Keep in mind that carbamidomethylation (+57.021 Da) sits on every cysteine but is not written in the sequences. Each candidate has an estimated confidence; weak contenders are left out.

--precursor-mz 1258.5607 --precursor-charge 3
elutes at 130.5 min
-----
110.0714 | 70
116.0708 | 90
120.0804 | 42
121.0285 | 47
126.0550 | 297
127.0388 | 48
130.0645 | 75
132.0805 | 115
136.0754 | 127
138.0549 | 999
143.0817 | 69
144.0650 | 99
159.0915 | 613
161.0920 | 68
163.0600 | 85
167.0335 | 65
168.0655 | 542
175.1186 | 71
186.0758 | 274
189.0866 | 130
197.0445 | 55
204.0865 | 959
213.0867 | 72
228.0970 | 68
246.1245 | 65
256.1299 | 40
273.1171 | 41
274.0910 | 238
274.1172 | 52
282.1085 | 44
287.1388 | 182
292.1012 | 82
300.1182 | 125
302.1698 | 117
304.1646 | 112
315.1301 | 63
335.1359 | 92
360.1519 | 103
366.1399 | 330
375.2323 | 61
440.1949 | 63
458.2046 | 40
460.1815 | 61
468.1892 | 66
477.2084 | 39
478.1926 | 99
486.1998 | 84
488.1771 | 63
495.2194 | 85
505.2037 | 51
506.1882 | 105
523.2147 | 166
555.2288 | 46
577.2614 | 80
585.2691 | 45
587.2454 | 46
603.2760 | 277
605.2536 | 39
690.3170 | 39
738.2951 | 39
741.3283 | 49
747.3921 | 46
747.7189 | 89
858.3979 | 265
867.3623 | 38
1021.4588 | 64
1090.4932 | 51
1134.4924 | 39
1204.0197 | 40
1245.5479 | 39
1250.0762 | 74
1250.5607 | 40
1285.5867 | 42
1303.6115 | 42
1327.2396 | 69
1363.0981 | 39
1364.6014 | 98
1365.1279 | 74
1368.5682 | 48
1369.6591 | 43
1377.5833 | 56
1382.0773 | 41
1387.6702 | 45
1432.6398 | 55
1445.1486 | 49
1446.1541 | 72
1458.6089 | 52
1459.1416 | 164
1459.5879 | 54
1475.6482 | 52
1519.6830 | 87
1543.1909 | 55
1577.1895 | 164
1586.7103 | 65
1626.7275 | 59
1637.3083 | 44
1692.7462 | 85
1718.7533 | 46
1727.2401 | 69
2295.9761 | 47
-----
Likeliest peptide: STGNYVDFYSAARPYSELNYETSHYPASPDSWV [0.90]
Mods: none
Elemental formula: C171H233N41O57
Precursor error: +0.2 ppm
Bond coverage: 12 of 32
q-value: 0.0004
Protein match: Catenin delta-2 (Ctnnd2, O35927)
Organism: Mus musculus
Measured neutral mass: 3772.660 Da
Order not fixed by the main ion series: S1-T2, G3-N4, V6-R13, P14-Y15, S16-Y20, E21-T22, S23-H24, P26-A27, P29-S31, W32-V33
Identified fragments:
* 304.1646 = y_2 +WV
* 603.2760 = y_5 +PDS
* 690.3170 = y_6 +S
* 858.3979 = y_8 +PA
* 1021.4588 = y_9 +Y
* 1245.5479 = y_11 +SH
* 1475.6482 = y_13 +ET
* 189.0866 = b_2 +ST
* 360.1519 = b_4 +GN
* 523.2147 = b_5 +Y
* 1432.6398 = b_13
* 1692.7462 = b_15 +PY
* 585.2691 = y_5-H2O
* 228.0970 = b_3-H2O
* 505.2037 = b_5-H2O
* 506.1882 = b_5-NH3
* 605.2536 = b_6-NH3
* 867.3623 = b_8-NH3
* 1577.1895 = b_28-H2O²⁺
* 1727.2401 = b_31-NH3²⁺
* 161.0920 = a_2
* 495.2194 = a_5
* 256.1299 = PAS internal
* 273.1171 = TGN internal
* 282.1085 = SPD-H2O internal
* 300.1182 = SPD internal
* 335.1359 = GNY internal
* 486.1998 = PDSW internal
* 110.0714 = imm. H
* 120.0804 = imm. F
* 136.0754 = imm. Y
* 159.0915 = imm. W

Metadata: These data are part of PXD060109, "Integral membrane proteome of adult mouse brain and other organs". This sample is of Mus musculus origin. Sample details: genotype: wild type; material: forebrain; extract: integral membrane fraction (carbonate-extracted); time: adult. Proteins were digested with trypsin.